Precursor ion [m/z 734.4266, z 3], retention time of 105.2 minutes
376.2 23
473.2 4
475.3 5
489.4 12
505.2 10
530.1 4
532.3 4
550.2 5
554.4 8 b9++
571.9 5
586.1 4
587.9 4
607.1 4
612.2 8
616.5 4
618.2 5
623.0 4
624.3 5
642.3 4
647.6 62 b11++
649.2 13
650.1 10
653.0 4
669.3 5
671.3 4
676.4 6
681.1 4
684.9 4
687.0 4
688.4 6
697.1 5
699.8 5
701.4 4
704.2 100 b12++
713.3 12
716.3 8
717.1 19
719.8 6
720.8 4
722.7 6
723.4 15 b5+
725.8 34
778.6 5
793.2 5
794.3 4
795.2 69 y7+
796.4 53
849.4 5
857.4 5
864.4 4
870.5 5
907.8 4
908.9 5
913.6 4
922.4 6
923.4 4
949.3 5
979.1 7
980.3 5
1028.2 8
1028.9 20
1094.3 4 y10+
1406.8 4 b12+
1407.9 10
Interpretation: [+229.1629]-LPADPSLALDALPPELLVQ (0.90)
Modified residues: a TMT 6/10/11-plex tag on the N-terminus | Theoretical neutral mass: 2200.2558 Da | Intensity explained: 37% | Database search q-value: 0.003 | From protein: F-box only protein 17 (FBXO17, Q96EF6) | Protein positions: 10-28 | Taxon: Homo sapiens | Peptide ends: one end was not made by the enzyme | Order not fixed by the main ion series: L1-P5, S6-L9, D10-A11, P13-Q19

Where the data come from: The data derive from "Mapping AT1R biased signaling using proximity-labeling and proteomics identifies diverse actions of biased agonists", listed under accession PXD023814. Sample organism: Homo sapiens. Experimental condition: material: cells (streptavidin-enriched proximity-labeled proteins); genotype: doxycycline-inducible AT1R-APEX overexpression; extract: biotin-streptavidin enrichment; method: TMT multiplexed labeling, Orbitrap. Enzyme used for proteolysis: trypsin. Fragment ions were generated by CID. Fragment tolerance: 0.5 m/z.